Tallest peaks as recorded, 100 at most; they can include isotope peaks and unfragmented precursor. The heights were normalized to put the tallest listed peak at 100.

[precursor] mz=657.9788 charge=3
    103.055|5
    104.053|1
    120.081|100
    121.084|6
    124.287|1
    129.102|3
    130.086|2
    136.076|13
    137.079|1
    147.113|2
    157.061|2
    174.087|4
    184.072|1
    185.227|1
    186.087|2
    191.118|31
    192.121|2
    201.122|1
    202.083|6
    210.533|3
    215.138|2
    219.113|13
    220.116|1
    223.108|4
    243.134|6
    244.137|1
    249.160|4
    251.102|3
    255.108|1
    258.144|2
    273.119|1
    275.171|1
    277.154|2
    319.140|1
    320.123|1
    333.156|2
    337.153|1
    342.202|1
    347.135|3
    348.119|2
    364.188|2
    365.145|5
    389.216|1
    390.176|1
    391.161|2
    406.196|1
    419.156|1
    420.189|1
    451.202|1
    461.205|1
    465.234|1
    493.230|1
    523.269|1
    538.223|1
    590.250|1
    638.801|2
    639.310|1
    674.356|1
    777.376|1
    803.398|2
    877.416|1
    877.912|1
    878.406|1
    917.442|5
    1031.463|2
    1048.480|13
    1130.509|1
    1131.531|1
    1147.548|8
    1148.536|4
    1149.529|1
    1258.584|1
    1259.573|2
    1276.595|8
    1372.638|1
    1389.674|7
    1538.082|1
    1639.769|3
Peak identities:
| m/z | ion |
|---|---|
| 104.053 | imm. M |
| 120.081 | imm. F |
| 121.084 | imm. F iso1 |
| 129.102 | y1-H2O+ |
| 130.086 | y1-NH3+ |
| 136.076 | imm. Y |
| 137.079 | imm. Y iso1 |
| 147.113 | y1+ |
| 174.087 | NS-CO internal |
| 184.072 | NS-H2O internal |
| 186.087 | AN internal |
| 191.118 | a2+ |
| 192.121 | a2+ iso1 |
| 202.083 | NS internal |
| 215.138 | LE-CO internal |
| 219.113 | b2+ |
| 220.116 | b2+ iso1 |
| 223.108 | SY-CO internal |
| 243.134 | LE internal |
| 244.137 | LE internal iso1 |
| 249.160 | YL-CO internal |
| 251.102 | SY internal |
| 255.108 | ANS-H2O internal |
| 258.144 | y2-NH3+ |
| 273.119 | ANS internal |
| 275.171 | y2+ |
| 277.154 | YL internal |
| 333.156 | b3+ |
| 342.202 | LEV internal |
| 347.135 | NSY-H2O internal |
| 364.188 | SYL internal |
| 365.145 | NSY internal |
| 389.216 | y3+ |
| 406.196 | YLE internal |
| 420.189 | b4+ |
| 493.230 | SYLE internal |
| 638.801 | y10++ |
| 674.356 | y5+ |
| 803.398 | y6+ |
| 877.416 | y14++ |
| 877.912 | y14++ iso1 |
| 878.406 | y14++ iso2 |
| 917.442 | y7+ |
| 1031.463 | y8-NH3+ |
| 1048.480 | y8+ |
| 1147.548 | y9+ |
| 1258.584 | y10-H2O+ |
| 1259.573 | y10-NH3+ |
| 1276.595 | y10+ |
| 1372.638 | y11-NH3+ |
| 1389.674 | y11+ |
| 1639.769 | y13+ |
Candidate: FANSYLEVMNERENQK
Conf.: confident
Elemental formula: C84H130N24O29S | Theoretical neutral mass: 1970.9156 Da | Error: -0.5 ppm | Bond coverage: 13 of 15 | Order not shown by the fragments: F1-A2, R12-E13

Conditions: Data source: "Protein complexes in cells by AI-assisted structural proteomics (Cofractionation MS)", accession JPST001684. The sample is from Bacillus subtilis subsp. subtilis str. 168. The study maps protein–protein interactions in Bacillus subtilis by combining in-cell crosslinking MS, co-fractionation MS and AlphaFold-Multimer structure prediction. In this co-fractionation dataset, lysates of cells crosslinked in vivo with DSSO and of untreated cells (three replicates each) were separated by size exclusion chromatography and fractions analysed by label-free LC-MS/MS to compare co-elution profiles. The sample: strain: 168. The sample was digested using trypsin. Acquisition was done on Q Exactive.